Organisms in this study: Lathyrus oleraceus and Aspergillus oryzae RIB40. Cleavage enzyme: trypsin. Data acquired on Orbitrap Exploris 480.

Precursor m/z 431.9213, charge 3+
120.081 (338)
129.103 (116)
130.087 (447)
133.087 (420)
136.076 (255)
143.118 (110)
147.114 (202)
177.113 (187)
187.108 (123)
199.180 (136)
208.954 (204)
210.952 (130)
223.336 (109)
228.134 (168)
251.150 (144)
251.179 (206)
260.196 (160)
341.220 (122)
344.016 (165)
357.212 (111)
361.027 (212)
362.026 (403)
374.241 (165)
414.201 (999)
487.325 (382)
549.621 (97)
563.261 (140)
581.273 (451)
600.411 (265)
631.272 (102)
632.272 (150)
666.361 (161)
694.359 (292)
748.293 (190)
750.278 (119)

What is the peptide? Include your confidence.
HLGTDGLLINIK (prob. 99%)

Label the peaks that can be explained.
y1 (147.114), y2 (260.196), y3 (374.241), y4 (487.325), y5 (600.411), b2 (251.150), b6 (581.273), b7 (694.359), y1-H2O (129.103), y1-NH3 (130.087), y3-NH3 (357.212), b6-H2O (563.261), a7 (666.361), int(LIN) (341.220)

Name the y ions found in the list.
y1, y2, y3, y4 and y5.